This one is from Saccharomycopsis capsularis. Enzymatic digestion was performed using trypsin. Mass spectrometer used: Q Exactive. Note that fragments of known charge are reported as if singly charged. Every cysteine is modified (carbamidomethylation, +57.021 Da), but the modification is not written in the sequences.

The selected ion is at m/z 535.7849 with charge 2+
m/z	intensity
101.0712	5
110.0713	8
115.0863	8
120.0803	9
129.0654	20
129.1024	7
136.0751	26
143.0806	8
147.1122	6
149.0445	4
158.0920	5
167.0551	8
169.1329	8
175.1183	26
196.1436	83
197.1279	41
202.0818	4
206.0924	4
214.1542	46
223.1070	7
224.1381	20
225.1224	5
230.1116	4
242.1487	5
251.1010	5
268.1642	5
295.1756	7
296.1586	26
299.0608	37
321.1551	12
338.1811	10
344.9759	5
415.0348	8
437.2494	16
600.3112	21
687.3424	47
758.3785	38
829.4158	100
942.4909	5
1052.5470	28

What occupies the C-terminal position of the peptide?
Arginine (R)

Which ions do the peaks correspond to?
y7: 829.4158
y5: 687.3424
a2: 214.1542
y6: 758.3785
immonium Y: 136.0751
y1: 175.1183
b3-17: 296.1586
y4: 600.3112
b2-18: 224.1381
y3: 437.2494
y2-17: 321.1551
y2: 338.1811
int. AA-28: 115.0863
int. AA: 143.0806
b3-18: 295.1756
int. SY-28: 223.1070
y8: 942.4909
y1-17: 158.0920
a1: 101.0712
b2: 242.1487
b2-17: 225.1224
int. SY: 251.1010
int. AAS: 230.1116

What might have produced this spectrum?
QIAASYVYR
Posterior probability: 99%

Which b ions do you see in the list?
b2.

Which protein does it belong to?
Rab GDP dissociation inhibitor (DASC09_040620, A0AAV5QQ44, Saccharomycopsis crataegensis), residues 102 to 110.

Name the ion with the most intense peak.
The peak at m/z 829.4158 belongs to y7, i.e. the last 7 residues (AASYVYR), charge 1+.